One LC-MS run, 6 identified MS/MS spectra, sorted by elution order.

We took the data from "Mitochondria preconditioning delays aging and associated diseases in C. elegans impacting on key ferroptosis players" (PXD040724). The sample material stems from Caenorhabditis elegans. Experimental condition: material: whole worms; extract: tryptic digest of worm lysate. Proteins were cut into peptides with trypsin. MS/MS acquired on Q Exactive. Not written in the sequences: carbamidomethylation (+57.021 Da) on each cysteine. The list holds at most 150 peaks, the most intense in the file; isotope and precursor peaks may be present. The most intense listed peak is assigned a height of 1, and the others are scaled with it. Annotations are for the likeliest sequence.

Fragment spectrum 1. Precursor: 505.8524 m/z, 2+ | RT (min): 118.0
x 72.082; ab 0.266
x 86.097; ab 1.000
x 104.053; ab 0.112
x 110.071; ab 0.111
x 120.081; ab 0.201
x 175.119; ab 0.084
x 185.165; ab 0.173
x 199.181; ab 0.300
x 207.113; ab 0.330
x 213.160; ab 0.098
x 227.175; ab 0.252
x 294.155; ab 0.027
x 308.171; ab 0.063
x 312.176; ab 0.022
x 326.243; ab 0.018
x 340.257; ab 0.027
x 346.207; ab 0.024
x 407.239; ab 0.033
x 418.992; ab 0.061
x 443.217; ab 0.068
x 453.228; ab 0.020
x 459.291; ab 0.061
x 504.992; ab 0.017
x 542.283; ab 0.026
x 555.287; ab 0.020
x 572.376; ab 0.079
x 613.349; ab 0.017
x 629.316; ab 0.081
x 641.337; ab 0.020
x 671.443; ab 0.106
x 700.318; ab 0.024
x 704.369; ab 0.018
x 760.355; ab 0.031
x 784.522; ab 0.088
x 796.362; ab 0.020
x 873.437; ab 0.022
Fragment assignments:
m/z 346.207: y3 +QAK
m/z 459.291: y4 +L
m/z 572.376: y5 +I
m/z 671.443: y6 +V
m/z 784.522: y7 +I
m/z 227.175: b2 +LL
m/z 340.257: b3 +I
m/z 199.181: a2
m/z 185.165: int. IV-28
m/z 213.160: int. IV
m/z 326.243: int. LIV
m/z 72.082: V immonium
m/z 86.097: L/I immonium
Likeliest peptide: LLIVILQAK, confident
Mods: none
Monoisotopic mass: 1009.6900 Da
Error: +0.3 ppm
Bond coverage: 5 of 8
Taxon: Caenorhabditis elegans
Likely also present: SFIGHVLMSVMHR, charge 3, m/z 505.26; its peaks: y1 175.119, y2 312.176, y3 443.217, y4 542.283, y5 629.316, b6 641.337, y6 760.355, y7 873.437

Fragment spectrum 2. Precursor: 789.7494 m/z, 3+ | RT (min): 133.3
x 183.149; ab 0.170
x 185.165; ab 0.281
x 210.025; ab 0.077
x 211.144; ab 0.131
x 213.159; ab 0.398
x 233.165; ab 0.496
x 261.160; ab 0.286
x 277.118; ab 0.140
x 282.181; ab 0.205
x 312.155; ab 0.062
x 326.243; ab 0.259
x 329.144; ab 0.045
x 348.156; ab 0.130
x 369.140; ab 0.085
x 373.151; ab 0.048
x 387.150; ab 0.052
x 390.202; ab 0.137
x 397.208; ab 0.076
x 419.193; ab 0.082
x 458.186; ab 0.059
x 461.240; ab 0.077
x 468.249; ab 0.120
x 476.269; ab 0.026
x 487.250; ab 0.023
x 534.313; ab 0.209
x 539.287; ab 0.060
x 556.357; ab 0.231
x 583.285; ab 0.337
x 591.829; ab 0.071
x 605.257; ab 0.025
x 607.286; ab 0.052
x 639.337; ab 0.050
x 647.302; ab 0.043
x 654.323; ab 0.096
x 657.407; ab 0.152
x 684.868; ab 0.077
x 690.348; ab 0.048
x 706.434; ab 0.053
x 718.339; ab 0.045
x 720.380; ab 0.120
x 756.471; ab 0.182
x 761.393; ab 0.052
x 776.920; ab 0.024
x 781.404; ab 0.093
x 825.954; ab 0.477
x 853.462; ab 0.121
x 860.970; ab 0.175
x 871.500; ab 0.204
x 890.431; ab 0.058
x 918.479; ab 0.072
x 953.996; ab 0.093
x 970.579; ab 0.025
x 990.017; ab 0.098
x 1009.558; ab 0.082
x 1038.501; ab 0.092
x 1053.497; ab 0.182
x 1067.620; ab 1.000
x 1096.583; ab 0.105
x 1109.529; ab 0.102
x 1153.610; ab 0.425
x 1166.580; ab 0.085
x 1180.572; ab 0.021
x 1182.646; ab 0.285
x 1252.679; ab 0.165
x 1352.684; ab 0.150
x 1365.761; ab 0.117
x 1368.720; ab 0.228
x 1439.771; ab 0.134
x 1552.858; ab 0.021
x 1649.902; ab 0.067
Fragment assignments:
m/z 556.357: y5
m/z 657.407: y6 +T
m/z 756.471: y7 +V
m/z 871.500: y8 +D
m/z 970.579: y9 +V
m/z 1067.620: y10 +P
m/z 534.313: y10^2
m/z 1182.646: y11 +D
m/z 591.829: y11^2
m/z 1368.720: y12 +W
m/z 684.868: y12^2
m/z 1439.771: y13 +A
m/z 720.380: y13^2
m/z 1552.858: y14 +I
m/z 776.920: y14^2
m/z 1649.902: y15 +P
m/z 860.970: y16^2 +A
m/z 918.479: y17^2 +D
m/z 953.996: y18^2 +A
m/z 261.160: b2 +IF
m/z 390.202: b3 +E
m/z 461.240: b4 +A
m/z 647.302: b6 +AD
m/z 718.339: b7 +A
m/z 233.165: a2
m/z 690.348: a7
m/z 183.149: int. PI-28
m/z 211.144: int. PI
m/z 277.118: int. FE
m/z 282.181: int. API
m/z 312.155: int. DPV
m/z 329.144: int. AADA
m/z 348.156: int. FEA
m/z 373.151: int. AWD
m/z 387.150: int. EAAD
m/z 397.208: int. DAPI
m/z 419.193: int. FEAA
m/z 583.285: int. PIAWD
Likeliest peptide: IFEAADAPIAWDPVDVTPVKGR, confident
Mods: none
Monoisotopic mass: 2366.2270 Da
Error: -0.3 ppm
Bond coverage: 16 of 21
Taxon: Caenorhabditis elegans
Likely also present: IVLVGSGVTLYESLK, charge 2, m/z 789.46; its peaks: b2 213.159, b3 326.243, y4 476.269, y5 639.337, y7 853.462, y9 1009.558, y10 1096.583, y11 1153.610, y12 1252.679, y13 1365.761

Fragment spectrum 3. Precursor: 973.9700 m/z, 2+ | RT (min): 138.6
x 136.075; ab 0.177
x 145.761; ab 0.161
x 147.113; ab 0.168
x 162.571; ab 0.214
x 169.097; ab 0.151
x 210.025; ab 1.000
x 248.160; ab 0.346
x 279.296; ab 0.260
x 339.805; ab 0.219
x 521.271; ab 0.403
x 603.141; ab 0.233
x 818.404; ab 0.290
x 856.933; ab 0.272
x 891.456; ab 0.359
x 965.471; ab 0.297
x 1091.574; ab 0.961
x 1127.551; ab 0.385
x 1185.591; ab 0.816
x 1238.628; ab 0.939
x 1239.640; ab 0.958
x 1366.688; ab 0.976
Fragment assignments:
m/z 147.113: y1 +K
m/z 248.160: y2 +T
m/z 521.271: y4 +SW
m/z 891.456: y7 +EQL
m/z 1091.574: y9 +SI
m/z 1238.628: y10 +F
m/z 1366.688: y11 +Q
m/z 136.075: Y immonium
m/z 1239.640: y10 13C
Likeliest peptide: YGTCVQFSIEQLSWTK, probable
Mods: only the fixed ones
Monoisotopic mass: 1945.9244 Da
Error: +0.5 ppm
Bond coverage: 7 of 15
Taxon: Caenorhabditis elegans

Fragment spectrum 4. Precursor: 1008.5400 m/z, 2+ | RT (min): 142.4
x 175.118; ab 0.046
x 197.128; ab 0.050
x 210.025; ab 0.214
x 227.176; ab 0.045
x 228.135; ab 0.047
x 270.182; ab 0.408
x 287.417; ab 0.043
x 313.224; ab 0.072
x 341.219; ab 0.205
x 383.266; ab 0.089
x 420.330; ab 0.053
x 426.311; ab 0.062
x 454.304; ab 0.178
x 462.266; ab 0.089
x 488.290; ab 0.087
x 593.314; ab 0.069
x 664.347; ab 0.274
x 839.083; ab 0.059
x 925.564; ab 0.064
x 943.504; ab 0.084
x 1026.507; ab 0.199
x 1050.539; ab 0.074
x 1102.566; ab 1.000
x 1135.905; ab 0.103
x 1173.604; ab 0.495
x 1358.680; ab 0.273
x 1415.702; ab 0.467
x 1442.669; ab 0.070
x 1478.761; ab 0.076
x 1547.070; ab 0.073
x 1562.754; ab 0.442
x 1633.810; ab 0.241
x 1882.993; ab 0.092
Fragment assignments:
m/z 175.118: y1 +R
m/z 462.266: y4 +SLS
m/z 593.314: y5 +M
m/z 664.347: y6 +A
m/z 1102.566: y10
m/z 1173.604: y11 +A
m/z 1358.680: y13 +GQ
m/z 1415.702: y14 +G
m/z 1562.754: y15 +F
m/z 1633.810: y16 +A
m/z 270.182: b3 +GVI
m/z 383.266: b4 +L
m/z 454.304: b5 +A
m/z 227.176: int. IL
m/z 228.135: int. NI
Likeliest peptide: GVILAFGGQAPNNIAMSLSR, confident
Mods: none
Monoisotopic mass: 2015.0622 Da
Error: +1.6 ppm
Bond coverage: 11 of 19
Taxon: Caenorhabditis elegans

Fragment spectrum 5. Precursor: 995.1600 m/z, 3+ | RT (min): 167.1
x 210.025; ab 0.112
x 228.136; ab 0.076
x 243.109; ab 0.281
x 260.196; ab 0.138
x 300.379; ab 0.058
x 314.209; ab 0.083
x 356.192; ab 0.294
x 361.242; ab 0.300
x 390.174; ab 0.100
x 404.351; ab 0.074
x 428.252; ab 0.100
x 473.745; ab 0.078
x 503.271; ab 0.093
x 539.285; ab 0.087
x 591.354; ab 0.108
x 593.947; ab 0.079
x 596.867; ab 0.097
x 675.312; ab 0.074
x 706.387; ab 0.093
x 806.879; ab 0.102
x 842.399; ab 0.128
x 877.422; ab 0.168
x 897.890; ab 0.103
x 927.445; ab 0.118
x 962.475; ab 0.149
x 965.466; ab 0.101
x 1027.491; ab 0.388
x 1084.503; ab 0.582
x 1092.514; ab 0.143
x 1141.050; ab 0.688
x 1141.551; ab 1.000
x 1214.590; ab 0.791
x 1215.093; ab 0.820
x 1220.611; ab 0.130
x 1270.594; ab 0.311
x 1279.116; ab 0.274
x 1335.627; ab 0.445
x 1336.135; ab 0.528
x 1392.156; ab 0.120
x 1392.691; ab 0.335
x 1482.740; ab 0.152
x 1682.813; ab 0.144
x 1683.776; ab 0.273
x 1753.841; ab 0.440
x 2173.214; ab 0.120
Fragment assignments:
m/z 260.196: y2 +LK
m/z 361.242: y3 +T
m/z 591.354: y5 +MV
m/z 706.387: y6 +D
m/z 1092.514: y9 +QEE
m/z 1220.611: y10 +K
m/z 1482.740: y12 +DF
m/z 1682.813: y14 +AE
m/z 1753.841: y15 +A
m/z 877.422: y15^2
m/z 962.475: y17^2 +AV
m/z 1084.503: y19^2 +DE
m/z 1141.050: y20^2 +L
m/z 1214.590: y21^2 +F
m/z 1335.627: y23^2 +NQ
m/z 1392.156: y24^2 +I
m/z 314.209: b3 +TVI
m/z 428.252: b4 +N
m/z 539.285: b5-17
m/z 228.136: int. IN
m/z 243.109: int. NQ
m/z 356.192: int. INQ
m/z 1141.551: y20^2 13C
m/z 1215.093: y21^2 13C
m/z 1336.135: y23^2 13C
Likeliest peptide: TVINQFLDEAVAAEDFKQEEDMVTLK, confident
Mods: none
Monoisotopic mass: 2982.4532 Da
Error: +1.7 ppm
Bond coverage: 16 of 25
Taxon: Caenorhabditis elegans

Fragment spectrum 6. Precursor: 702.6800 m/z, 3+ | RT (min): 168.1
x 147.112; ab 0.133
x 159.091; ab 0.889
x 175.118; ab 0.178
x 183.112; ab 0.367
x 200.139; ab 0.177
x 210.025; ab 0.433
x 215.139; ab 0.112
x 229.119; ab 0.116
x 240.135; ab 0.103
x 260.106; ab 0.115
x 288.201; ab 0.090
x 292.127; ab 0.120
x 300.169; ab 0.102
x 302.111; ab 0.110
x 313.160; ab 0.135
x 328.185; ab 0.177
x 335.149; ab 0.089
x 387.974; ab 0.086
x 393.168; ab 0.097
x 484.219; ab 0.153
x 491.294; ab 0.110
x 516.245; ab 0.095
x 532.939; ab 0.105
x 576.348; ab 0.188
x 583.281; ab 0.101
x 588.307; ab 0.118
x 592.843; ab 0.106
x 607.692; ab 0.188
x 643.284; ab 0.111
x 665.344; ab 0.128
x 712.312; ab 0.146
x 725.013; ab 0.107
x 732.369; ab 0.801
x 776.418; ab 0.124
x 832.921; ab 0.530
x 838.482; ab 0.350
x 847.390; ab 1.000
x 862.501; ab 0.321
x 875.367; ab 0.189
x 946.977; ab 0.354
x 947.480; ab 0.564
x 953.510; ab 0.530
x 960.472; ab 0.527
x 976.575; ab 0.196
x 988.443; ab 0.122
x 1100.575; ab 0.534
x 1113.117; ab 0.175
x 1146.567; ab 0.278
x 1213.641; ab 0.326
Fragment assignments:
m/z 147.112: y1 +K
m/z 576.348: y5
m/z 838.482: y7 +YV
m/z 953.510: y8 +D
m/z 1100.575: y9 +F
m/z 643.284: b5
m/z 875.367: b7-18
m/z 988.443: b8-18
m/z 200.139: a2
m/z 159.091: W immonium
Likeliest peptide: QVDWNSYLFDYVMGIKK, probable
Mods: none
Monoisotopic mass: 2105.0292 Da
Error: -5.2 ppm
Bond coverage: 6 of 16
Taxon: Caenorhabditis elegans